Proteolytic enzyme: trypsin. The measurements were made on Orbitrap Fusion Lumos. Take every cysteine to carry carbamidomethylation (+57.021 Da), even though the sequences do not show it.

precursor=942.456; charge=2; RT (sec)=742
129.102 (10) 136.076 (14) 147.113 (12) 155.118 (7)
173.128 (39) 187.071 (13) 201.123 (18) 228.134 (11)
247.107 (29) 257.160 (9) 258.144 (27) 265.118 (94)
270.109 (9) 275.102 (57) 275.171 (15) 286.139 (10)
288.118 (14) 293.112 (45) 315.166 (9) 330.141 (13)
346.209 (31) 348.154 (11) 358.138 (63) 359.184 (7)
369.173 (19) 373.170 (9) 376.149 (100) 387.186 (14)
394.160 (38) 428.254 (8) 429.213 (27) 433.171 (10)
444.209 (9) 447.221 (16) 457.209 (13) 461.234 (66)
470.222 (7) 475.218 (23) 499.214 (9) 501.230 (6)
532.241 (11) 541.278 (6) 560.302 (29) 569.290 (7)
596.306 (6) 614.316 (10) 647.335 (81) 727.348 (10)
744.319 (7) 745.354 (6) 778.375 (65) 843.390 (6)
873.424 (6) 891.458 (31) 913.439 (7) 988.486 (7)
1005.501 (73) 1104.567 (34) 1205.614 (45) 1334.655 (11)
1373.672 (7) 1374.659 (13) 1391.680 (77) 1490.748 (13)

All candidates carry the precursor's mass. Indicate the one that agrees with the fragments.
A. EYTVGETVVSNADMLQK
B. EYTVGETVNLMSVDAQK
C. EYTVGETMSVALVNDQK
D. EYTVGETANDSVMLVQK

B

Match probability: 99%
Peak annotations: {"147.11": "y1", "275.17": "y2", "346.21": "y3", "461.23": "y4", "560.30": "y5", "647.34": "y6", "778.38": "y7", "891.46": "y8", "1005.50": "y9", "1104.57": "y10", "1205.61": "y11", "1334.66": "y12", "1391.68": "y13", "1490.75": "y14", "293.11": "b2", "394.16": "b3", "129.10": "y1-H2O", "257.16": "y2-H2O", "258.14": "y2-NH3", "444.21": "y4-NH3", "1373.67": "y13-H2O", "1374.66": "y13-NH3", "275.10": "b2-H2O", "376.15": "b3-H2O", "475.22": "b4-H2O", "532.24": "b5-H2O", "265.12": "a2", "173.13": "int(TV-CO)", "187.07": "int(GE)", "201.12": "int(TV)", "228.13": "int(NL)", "270.11": "int(GET-H2O)", "286.14": "int(VGE)", "288.12": "int(GET)", "315.17": "int(TVN)", "373.17": "int(SVDA)", "387.19": "int(TVGE)", "433.17": "int(MSVD)", "136.08": "immonium Y"}